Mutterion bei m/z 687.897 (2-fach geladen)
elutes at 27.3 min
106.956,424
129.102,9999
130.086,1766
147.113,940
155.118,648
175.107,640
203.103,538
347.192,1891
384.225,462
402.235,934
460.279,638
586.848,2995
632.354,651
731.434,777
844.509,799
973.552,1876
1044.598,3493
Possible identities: {"TTKAELVTAIAEK": "confident"}
Modifications: none; Formula: C60H107N15O21; Intensity explained: 96%; Bond coverage: 9 of 12; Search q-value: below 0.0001; Species: Caulobacter vibrioides; Order not fixed by the main ion series: T8-A9, A11-E12
Fragment ions: y(1)-H2O = 129.10 | y(10) = 1044.60 | y(11)^2+ = 586.85 | y(3) = 347.19 | y(9) = 973.55 | y(1)-NH3 = 130.09 | y(1) = 147.11 | b(4) = 402.24 | y(8) = 844.51 | y(7) = 731.43 | y(6) = 632.35 | a(2) = 175.11 | y(4) = 460.28 | b(2) = 203.10 | b(4)-H2O = 384.23

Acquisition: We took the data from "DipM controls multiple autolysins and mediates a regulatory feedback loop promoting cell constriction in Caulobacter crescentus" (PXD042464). Sampled organism(s): Caulobacter vibrioides. Experimental condition: strain: NA1000 derivative; material: cells; extract: anti-FLAG co-immunoprecipitation after formaldehyde crosslinking. The peptides come from proteins digested with trypsin. Instrument = Q Exactive Plus; fragmentation = HCD.